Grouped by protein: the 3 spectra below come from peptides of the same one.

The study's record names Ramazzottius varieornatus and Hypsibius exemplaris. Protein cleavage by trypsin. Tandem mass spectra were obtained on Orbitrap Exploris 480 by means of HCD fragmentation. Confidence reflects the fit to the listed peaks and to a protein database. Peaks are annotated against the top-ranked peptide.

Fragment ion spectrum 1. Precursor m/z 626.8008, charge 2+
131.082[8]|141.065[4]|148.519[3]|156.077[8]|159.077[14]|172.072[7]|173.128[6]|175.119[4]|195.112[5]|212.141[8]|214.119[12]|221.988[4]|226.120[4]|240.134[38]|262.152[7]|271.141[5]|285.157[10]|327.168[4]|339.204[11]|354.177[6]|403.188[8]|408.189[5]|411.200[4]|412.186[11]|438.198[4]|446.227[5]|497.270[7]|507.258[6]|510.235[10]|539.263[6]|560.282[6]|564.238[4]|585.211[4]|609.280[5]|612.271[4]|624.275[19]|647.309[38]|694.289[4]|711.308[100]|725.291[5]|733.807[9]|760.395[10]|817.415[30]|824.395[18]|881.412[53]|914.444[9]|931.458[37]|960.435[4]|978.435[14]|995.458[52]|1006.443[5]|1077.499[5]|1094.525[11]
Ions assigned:
y1 +R: 175.119
y2 +S: 262.152
y4 +TM(ox): 510.235
y5 +N: 624.275
y6 +S: 711.308
y7 +L: 824.395
y8 +G: 881.412
y9 +N: 995.458
y10 +V: 1094.525
b2 +GT: 159.077
y5-CH4SO: 560.282
y6-CH4SO: 647.309
y6-NH3: 694.289
y7-CH4SO: 760.395
y8-CH4SO: 817.415
y9-CH4SO: 931.458
y9-NH3: 978.435
y10-NH3: 1077.499
b2-H2O: 141.065
b3-H2O: 240.134
b4-H2O: 354.177
b5-H2O: 411.200
b5-NH3: 412.186
a2: 131.082
internal-NG: 172.072
internal-VN: 214.119
internal-VNG: 271.141
internal-NGL: 285.157
Sequence: GTVNGLSNTM(ox)SR
Confidence: 0.99

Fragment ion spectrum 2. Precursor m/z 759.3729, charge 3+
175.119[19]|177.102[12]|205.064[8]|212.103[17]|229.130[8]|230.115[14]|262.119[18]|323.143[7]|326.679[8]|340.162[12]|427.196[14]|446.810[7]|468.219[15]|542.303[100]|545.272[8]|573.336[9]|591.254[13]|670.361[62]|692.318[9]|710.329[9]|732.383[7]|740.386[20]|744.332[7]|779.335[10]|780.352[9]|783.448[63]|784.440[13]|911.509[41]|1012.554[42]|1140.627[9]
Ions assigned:
y1 +R: 175.119
y5: 542.303
y6 +Q: 670.361
y7 +I: 783.448
y8 +Q: 911.509
y9 +T: 1012.554
y10 +Q: 1140.627
y13++ +PNQ: 740.386
b3 +GFG: 262.119
b7: 710.329
b6-CH4SO: 545.272
b6-H2O: 591.254
b7-H2O: 692.318
b8-H2O: 779.335
a2: 177.102
internal-GM(ox): 205.064
internal-PN: 212.103
internal-QT: 230.115
internal-PNQ: 340.162
internal-SPNQ: 427.196
internal-PNQQ: 468.219
Sequence: GFGM(ox)SLTSPNQQTQIQPNGVR
Confidence: 0.99

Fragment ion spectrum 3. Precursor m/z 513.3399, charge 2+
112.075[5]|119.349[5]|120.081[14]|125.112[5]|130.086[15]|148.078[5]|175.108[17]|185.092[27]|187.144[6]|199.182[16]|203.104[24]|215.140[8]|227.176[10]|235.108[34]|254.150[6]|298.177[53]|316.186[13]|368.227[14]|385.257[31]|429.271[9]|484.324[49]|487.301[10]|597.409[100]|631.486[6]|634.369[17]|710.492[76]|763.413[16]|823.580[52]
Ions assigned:
y3 +PLR: 385.257
y4 +V: 484.324
y5 +I: 597.409
y6 +L: 710.492
y7 +L: 823.580
b2 +TT: 203.104
b3 +L: 316.186
b4 +L: 429.271
y3-NH3: 368.227
b2-H2O: 185.092
b3-H2O: 298.177
a2: 175.108
internal-TL-CO: 187.144
internal-LL-CO: 199.182
internal-TL: 215.140
internal-LL: 227.176
Sequence: TTLLIVPLR
Confidence: 0.99

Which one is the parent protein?
Uncharacterized protein (RvY_12965-1, A0A1D1VTU0, Ramazzottius varieornatus).

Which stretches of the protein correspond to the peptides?
TTLLIVPLR (152-160), GFGMSLTSPNQQTQIQPNGVR (251-271), GTVNGLSNTMSR (428-439).

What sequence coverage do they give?
7%, that is 42 of 592 residues.